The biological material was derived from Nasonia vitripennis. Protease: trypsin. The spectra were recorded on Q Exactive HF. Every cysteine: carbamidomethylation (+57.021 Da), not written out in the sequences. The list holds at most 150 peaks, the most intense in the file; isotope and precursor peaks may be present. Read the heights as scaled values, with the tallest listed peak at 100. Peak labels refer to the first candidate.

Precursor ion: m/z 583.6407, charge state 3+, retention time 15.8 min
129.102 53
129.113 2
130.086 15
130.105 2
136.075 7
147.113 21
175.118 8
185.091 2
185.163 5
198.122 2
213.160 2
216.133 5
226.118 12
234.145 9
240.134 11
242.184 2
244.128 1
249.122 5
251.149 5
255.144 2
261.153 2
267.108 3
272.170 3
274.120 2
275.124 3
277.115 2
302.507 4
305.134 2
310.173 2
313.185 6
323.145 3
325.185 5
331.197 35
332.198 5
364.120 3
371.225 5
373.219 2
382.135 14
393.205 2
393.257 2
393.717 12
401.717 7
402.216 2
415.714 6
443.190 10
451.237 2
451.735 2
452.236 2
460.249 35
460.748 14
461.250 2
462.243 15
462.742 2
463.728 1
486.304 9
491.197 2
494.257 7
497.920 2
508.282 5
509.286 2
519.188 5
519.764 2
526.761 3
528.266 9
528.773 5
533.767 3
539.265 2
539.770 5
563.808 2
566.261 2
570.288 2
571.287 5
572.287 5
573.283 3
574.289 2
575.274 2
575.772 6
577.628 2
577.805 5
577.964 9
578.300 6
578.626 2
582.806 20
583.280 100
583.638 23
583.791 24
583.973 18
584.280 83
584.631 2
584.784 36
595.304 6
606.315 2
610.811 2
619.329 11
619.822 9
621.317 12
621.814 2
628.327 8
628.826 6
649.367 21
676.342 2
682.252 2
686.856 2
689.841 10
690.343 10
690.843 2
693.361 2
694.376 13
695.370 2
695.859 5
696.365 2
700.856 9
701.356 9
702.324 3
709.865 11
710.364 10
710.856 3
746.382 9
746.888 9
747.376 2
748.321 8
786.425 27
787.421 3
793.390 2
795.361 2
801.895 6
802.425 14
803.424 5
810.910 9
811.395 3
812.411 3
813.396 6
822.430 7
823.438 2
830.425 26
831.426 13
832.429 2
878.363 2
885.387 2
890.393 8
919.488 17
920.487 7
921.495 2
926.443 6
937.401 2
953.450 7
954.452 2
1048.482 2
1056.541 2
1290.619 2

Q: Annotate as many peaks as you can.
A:
| m/z | ion |
|---|---|
| 147.113 | y1 +K |
| 234.145 | y2 +S |
| 331.197 | y3 +P |
| 494.257 | y4 +Y |
| 595.304 | y5 +T |
| 694.376 | y6 +V |
| 822.430 | y7 +Q |
| 919.488 | y8 +P |
| 460.249 | y8^2 |
| 1056.541 | y9 +H |
| 621.317 | y11^2 +GQ |
| 689.841 | y12^2 +H |
| 746.382 | y13^2 +L |
| 810.910 | y14^2 +E |
| 371.225 | b3 +KEL |
| 508.282 | b4 +H |
| 693.361 | b6 +GQ |
| 830.425 | b7 +H |
| 415.714 | b7^2 |
| 528.266 | b9^2 +PQ |
| 577.805 | b10^2 +V |
| 628.327 | b11^2 +T |
| 709.865 | b12^2 +Y |
| 801.895 | b14^2 +PS |
| 129.102 | y1-H2O |
| 130.086 | y1-NH3 |
| 216.133 | y2-H2O |
| 313.185 | y3-H2O |
| 451.237 | y8-H2O^2 |
| 451.735 | y8-NH3^2 |
| 240.134 | b2-H2O |
| 676.342 | b6-NH3 |
| 812.411 | b7-H2O |
| 813.396 | b7-NH3 |
| 519.764 | b9-NH3^2 |
| 619.329 | b11-H2O^2 |
| 619.822 | b11-NH3^2 |
| 700.856 | b12-H2O^2 |
| 701.356 | b12-NH3^2 |
| 793.390 | b14-NH3^2 |
| 802.425 | a7 |
| 577.628 | parent-H2O^3 |
| 577.964 | parent-NH3^3 |
| 583.638 | parent^3 |
| 185.091 | int(PS) |
| 198.122 | int(PQ-CO) |
| 226.118 | int(PQ) |
| 251.149 | int(LH) |
| 323.145 | int(HGQ) |
| 325.185 | int(PQV) |
| 462.243 | int(HPQV) |
| 136.075 | Y immonium |
| 130.105 | y1-H2O iso1 |
| 332.198 | y3 iso1 |
| 452.236 | y8-NH3^2 iso1 |
| 460.748 | y8^2 iso1 |
| 461.250 | y8^2 iso2 |
| 509.286 | b4 iso1 |
| 578.300 | parent-NH3^3 iso1 |
| 583.973 | parent^3 iso1 |
| 621.814 | y11^2 iso1 |
| 628.826 | b11^2 iso1 |
| 690.343 | y12^2 iso1 |
| 690.843 | y12^2 iso2 |
| 710.364 | b12^2 iso1 |
| 746.888 | y13^2 iso1 |
| 803.424 | a7 iso1 |
| 823.438 | y7 iso1 |
| 831.426 | b7 iso1 |
| 832.429 | b7 iso2 |
| 920.487 | y8 iso1 |
| 921.495 | y8 iso2 |

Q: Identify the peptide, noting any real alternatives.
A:
#1 KELHGQHPQVTYPSK (confidence 0.99)